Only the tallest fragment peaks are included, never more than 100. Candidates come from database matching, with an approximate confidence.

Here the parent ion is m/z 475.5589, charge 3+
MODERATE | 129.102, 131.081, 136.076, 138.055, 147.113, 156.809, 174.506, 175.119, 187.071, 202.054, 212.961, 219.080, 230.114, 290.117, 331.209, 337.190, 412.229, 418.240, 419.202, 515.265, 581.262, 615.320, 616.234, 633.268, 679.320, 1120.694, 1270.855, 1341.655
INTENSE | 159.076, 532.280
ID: SAAM[Oxidation]AANLM[Oxidation]NSGVR (0.99)
Modified residues: oxidation on M4 and oxidation on M9; Formula: C55H97N19O21S2; Monoisotopic mass: 1423.6548 Da; Error: +0.1 ppm; Cleavages seen: 8 of 13; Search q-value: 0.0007; From protein: 15-hydroxyprostaglandin dehydrogenase [NAD(+)] (HPGD, Q3T0C2); Species: Bos taurus; Precursor neutral mass: 1423.655 Da; Stretches of unproven order: S1-A2, M4-N7, G12-V13
What each peak is: a2 = 131.08 | b2 = 159.08 | y1 = 175.12 | internal AM[Oxidation] = 219.08 | b3 = 230.11 | internal AAM[Oxidation] = 290.12 | y3 = 331.21 | y4 = 418.24 | y5 = 532.28 | y6-CH4SO = 615.32 | b7-NH3 = 616.23 | b7 = 633.27 | y6 = 679.32

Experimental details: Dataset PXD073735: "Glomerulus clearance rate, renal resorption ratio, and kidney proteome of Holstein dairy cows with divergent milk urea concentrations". The sample derives from Bos taurus. The proteins underwent trypsin digestion. For these measurements the instrument was Q Exactive HF.